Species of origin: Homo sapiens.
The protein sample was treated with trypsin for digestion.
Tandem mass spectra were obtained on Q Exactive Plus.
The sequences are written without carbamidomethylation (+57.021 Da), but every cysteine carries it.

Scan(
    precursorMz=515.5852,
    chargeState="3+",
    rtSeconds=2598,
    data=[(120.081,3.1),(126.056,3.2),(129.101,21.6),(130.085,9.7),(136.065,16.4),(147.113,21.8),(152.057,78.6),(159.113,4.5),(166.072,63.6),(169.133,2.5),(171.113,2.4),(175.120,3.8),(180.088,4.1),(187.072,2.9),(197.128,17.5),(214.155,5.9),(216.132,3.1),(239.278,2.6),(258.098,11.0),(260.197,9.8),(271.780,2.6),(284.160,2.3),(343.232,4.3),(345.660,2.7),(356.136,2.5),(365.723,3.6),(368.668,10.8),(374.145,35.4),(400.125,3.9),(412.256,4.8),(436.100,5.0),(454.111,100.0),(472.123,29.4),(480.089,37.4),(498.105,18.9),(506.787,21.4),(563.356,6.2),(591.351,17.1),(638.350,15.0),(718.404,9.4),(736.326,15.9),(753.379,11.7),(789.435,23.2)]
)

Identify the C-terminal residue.
K, lysine.

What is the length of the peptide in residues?
13 residues long.

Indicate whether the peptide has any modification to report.
Yes, the peptide carries phosphorylation on S10.

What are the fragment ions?
- 129.10: y1-H2O
- 130.09: y1-NH3
- 147.11: y1
- 216.13: b2
- 343.23: y3
- 368.67: y6^2
- 412.26: y4-H3PO4
- 563.36: a5
- 591.35: b5
- 638.35: y6-H3PO4
- 736.33: y6

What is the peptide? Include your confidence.
KSYIVMSPES[Phospho]PVK
Est. probability: 0.99

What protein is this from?
Zinc finger and BTB domain-containing protein 44 (ZBTB44, Q8NCP5), residues 185 to 197.